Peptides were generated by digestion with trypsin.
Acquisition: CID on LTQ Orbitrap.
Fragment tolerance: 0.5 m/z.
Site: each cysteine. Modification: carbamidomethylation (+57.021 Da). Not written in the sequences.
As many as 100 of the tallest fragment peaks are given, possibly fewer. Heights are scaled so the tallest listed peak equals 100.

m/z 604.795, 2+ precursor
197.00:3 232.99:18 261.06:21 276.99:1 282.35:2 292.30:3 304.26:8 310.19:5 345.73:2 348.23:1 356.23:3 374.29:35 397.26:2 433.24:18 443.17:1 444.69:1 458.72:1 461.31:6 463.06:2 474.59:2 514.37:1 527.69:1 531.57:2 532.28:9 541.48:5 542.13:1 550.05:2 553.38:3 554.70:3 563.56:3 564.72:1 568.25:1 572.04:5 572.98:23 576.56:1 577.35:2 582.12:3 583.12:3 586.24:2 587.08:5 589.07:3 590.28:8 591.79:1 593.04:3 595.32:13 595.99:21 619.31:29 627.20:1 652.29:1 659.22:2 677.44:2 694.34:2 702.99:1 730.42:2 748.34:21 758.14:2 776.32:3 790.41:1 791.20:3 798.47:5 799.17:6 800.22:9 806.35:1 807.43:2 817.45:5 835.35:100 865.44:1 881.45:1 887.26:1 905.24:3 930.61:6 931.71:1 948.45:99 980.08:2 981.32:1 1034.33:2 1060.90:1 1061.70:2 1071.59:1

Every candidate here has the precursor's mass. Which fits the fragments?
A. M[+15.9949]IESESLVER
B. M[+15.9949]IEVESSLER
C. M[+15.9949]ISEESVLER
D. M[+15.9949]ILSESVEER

Choose D, M[+15.9949]ILSESVEER. Matched b and y ions per candidate: 9 for A, 9 for B, 9 for C and 19 for D.

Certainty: secure
Explained peaks: y7 (835.35) | y8 (948.45) | b3 (374.29) | y5 (619.31) | p-18^2 (595.99) | b2 (261.06) | y6 (748.34) | y3 (433.24) | a2 (232.99) | y4 (532.28) | y2 (304.26) | b5 (590.28) | b4 (461.31) | y7-18 (817.45) | y5^2 (310.19) | b7 (776.32) | b3-18 (356.23) | b6 (677.44) | y6-18 (730.42)